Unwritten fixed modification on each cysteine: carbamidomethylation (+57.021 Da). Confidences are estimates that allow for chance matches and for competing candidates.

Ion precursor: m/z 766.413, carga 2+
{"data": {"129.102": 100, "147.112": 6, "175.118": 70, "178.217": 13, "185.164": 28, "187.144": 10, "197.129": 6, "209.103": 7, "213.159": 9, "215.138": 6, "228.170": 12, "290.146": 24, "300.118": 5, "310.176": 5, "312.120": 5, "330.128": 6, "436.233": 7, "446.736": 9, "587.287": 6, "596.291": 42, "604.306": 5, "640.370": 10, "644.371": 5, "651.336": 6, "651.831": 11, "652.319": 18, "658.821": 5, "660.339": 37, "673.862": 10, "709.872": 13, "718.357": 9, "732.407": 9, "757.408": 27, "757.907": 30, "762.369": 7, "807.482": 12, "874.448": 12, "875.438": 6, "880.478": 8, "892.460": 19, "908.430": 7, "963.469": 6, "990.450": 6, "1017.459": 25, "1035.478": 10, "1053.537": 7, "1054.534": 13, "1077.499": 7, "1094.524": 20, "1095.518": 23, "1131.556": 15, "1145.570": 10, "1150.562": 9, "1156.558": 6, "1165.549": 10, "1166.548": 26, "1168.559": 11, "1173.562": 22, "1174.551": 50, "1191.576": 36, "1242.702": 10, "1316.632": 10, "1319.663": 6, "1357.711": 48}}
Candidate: IVKPSDIFGREDR, 99%
Chemical formula: C67H110N20O21 | Monoisotopic mass: 1530.8154 Da | Share of listed intensity explained: 57% | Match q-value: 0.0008 | Species: Homo sapiens | Termini: one end was not made by the enzyme
Peak identities: y1 = 175.118 | a2 = 185.164 | b2 = 213.159 | VK internal = 228.170 | y2 = 290.146 | PSD internal = 300.118 | y7^2 = 446.736 | y10-H2O^2 = 587.287 | y10^2 = 596.291 | b6 = 640.370 | y11-H2O^2 = 651.336 | y11-NH3^2 = 651.831 | y11^2 = 660.339 | y12^2 = 709.872 | p-H2O^2 = 757.408 | p-NH3^2 = 757.907 | y7-H2O = 874.448 | y7-NH3 = 875.438 | y7 = 892.460 | y9-NH3 = 1077.499 | y9 = 1094.524 | y9 iso1 = 1095.518 | y10-H2O = 1173.562 | y10-NH3 = 1174.551 | y10 = 1191.576 | y11 = 1319.663 | b12 = 1357.711

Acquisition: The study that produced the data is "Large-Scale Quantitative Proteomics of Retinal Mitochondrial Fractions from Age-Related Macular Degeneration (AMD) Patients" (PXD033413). The biological source of the sample is Homo sapiens. Sample details: material: retinal pigment epithelium, organelle-enriched fraction; clinical group: early AMD (Minnesota Grading System stage 2). Enzyme used for proteolysis: trypsin. Recorded on Orbitrap Fusion Lumos.